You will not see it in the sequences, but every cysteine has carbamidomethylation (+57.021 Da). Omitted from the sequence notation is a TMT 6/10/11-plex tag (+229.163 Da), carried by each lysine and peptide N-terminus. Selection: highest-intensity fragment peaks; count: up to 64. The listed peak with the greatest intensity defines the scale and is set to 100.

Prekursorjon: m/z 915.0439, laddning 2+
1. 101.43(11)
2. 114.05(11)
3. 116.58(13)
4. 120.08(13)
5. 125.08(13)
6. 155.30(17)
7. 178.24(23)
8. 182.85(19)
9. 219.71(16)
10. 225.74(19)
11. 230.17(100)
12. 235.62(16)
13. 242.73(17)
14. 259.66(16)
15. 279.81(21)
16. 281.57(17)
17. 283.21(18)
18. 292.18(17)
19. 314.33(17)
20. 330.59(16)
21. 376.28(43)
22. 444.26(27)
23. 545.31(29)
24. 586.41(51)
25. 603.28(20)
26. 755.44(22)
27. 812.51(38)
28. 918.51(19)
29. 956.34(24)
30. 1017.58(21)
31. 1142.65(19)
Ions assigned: y_1 376.28 | y_3 586.41 | y_5 812.51 | b_2 444.26 | b_3 545.31 | b_5 755.44 | b_6 918.51 | b_7 1017.58 | intact tag 230.17
Sequence: VDTLPYVPEPIK - very strong
PTMs: only the fixed ones | Error: -1.1 ppm | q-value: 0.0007 | Measured neutral mass: 1828.073 Da | Residues the ladder does not order: V1-D2, L4-P5, P8-E9, P10-I11

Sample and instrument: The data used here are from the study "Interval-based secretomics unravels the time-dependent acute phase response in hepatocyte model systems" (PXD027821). Sample species: Homo sapiens. The study measures time-resolved protein secretion of the hepatocyte cell lines HepG2 and HepaRG after acute-phase stimulation with IL1b or IL6, using short serum-free collection windows over several days. It also tests ADAM and matrix metalloprotease inhibitors, such as TAPI-0, for their effect on cell surface shedding. Samples were multiplexed with TMT labels. Recorded for this sample: material: secretome (cell culture supernatant). The digestion used trypsin. Recorded on Q Exactive.